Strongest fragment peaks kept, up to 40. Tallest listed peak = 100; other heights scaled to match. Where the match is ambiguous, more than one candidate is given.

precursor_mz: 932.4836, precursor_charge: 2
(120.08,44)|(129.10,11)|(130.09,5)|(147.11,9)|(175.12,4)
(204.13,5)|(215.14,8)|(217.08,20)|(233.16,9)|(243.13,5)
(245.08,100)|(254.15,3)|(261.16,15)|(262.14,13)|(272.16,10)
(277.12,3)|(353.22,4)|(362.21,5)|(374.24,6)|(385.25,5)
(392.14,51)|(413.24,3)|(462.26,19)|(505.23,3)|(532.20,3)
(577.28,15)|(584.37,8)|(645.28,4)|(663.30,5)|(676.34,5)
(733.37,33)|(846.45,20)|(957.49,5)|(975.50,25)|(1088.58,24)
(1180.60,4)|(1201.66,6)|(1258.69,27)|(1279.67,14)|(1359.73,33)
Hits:
* DEFITGLIELGVDSIDK (prob. 0.99)
Modified residues: none | Chemical formula: C83H134N18O30 | Calculated mass: 1862.9513 Da | Mass error: +0.7 ppm | Share of listed intensity explained: 91% | Bond coverage: 14 of 16 | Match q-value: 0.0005 | From protein: Defective in cullin neddylation protein (LOC118262488, A0A2H1VEN6) | Residues whose order the peaks leave open: D1-E2, S14-I15
What each peak is: 147.11 is y1 | 262.14 is y2 | 462.26 is y4 | 577.28 is y5 | 676.34 is y6 | 733.37 is y7 | 846.45 is y8 | 975.50 is y9 | 1088.58 is y10 | 1201.66 is y11 | 1258.69 is y12 | 1359.73 is y13 | 245.08 is b2 | 392.14 is b3 | 505.23 is b4 | 663.30 is b6 | 129.10 is y1-H2O | 130.09 is y1-NH3 | 957.49 is y9-H2O | 645.28 is b6-H2O | 217.08 is a2 | 215.14 is int IT | 233.16 is int FI-CO | 243.13 is int IE | 254.15 is int ITG-H2O | 261.16 is int FI | 272.16 is int ITG | 277.12 is int EF | 362.21 is int FIT | 413.24 is int GLIE | 120.08 is imm(F)

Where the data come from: The study's record names Spodoptera frugiperda and Trichoplusia ni. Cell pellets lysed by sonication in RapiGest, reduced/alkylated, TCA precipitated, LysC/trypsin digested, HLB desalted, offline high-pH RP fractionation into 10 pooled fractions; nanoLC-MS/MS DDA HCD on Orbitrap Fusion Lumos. Sample details: strain: Sf21; material: cells; extract: tryptic peptides, high pH reversed-phase prefractionated; method: MaxQuant Andromeda peak list, HCD FTMS. Digestion protease: trypsin. Multiply charged fragments may be listed at their singly charged m/z, since the data were charge-deconvoluted.